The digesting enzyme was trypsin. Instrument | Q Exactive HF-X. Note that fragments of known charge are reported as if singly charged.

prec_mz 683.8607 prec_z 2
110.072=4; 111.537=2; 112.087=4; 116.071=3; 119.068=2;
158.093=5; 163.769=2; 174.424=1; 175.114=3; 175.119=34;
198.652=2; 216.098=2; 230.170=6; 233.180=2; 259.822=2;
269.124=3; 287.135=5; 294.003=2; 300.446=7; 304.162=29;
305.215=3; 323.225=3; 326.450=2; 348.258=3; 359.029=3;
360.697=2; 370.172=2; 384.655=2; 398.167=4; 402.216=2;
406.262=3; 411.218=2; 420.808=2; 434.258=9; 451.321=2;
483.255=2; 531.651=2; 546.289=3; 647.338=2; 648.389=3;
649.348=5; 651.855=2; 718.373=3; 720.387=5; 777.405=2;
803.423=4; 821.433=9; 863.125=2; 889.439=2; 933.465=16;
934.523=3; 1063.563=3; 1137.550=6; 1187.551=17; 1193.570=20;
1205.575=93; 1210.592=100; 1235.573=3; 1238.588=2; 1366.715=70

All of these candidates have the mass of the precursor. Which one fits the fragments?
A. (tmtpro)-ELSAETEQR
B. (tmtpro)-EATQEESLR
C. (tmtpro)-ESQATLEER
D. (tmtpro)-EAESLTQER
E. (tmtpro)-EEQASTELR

Candidate C, (tmtpro)-ESQATLEER.

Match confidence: very high
Peaks accounted for: immonium R-NH3 at 112.09, y1-NH3 at 158.09, y1 at 175.12, y2-NH3 at 287.14, y2 at 304.16, intact tag at 305.22, a1 at 406.26, b1 at 434.26, y4 at 546.29, y5 at 647.34, b3 at 649.35, y6 at 718.37, b4 at 720.39, b5-H2O at 803.42, b5 at 821.43, y8 at 933.47, b6 at 934.52, b7 at 1063.56, precursor at 1366.72